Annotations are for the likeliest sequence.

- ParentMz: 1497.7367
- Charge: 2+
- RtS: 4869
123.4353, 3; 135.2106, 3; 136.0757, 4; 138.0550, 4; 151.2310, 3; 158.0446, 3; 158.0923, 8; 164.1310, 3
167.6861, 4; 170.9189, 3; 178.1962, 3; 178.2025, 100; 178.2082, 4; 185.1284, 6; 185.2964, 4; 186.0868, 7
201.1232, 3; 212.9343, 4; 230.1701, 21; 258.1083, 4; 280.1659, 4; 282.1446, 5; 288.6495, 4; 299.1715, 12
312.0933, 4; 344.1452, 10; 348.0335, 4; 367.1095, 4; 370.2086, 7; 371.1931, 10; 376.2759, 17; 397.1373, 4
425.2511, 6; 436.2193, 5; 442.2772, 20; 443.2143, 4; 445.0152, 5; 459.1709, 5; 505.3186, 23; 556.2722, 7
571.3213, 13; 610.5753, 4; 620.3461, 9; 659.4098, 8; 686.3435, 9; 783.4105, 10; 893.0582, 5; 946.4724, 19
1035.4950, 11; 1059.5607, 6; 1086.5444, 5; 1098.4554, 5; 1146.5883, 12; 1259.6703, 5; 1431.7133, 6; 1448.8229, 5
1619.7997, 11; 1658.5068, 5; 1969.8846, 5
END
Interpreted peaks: 136.0757 immonium Y; 158.0923 a2; 186.0868 b2; 230.1701 intact tag; 258.1083 AAD internal; 282.1446 b3-NH3; 299.1715 b3; 344.1452 DID internal; 370.2086 b4; 371.1931 LAAD internal; 376.2759 y1; 443.2143 DDIV internal; 459.1709 DIDD internal; 505.3186 y2; 556.2722 b6; 620.3461 y3; 783.4105 y4; 946.4724 y5; 1059.5607 y6; 1146.5883 y7; 1259.6703 y8; 1431.7133 y10; 1619.7997 y12
Top candidate: NALAADIDDIVYTSTGDISIYYDEK(+229.16), probability 0.99
PTMs: a TMT 6/10/11-plex tag on K25 | Elemental formula: C130[13C]4H205N28[15N]O48 | Share of listed intensity explained: 44% | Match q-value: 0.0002

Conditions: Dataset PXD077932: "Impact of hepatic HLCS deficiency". The material is from Mus musculus. The sample: run type: fraction series; material: liver; genotype: Hlcs floxed; time: 24 h fasted; tmt mix: eGFP-injected control and iCre-injected Hlcs liver knockout; fraction: 18. The proteins were cleaved with trypsin. Fragmentation was carried out by HCD, with Orbitrap Fusion Lumos as the instrument.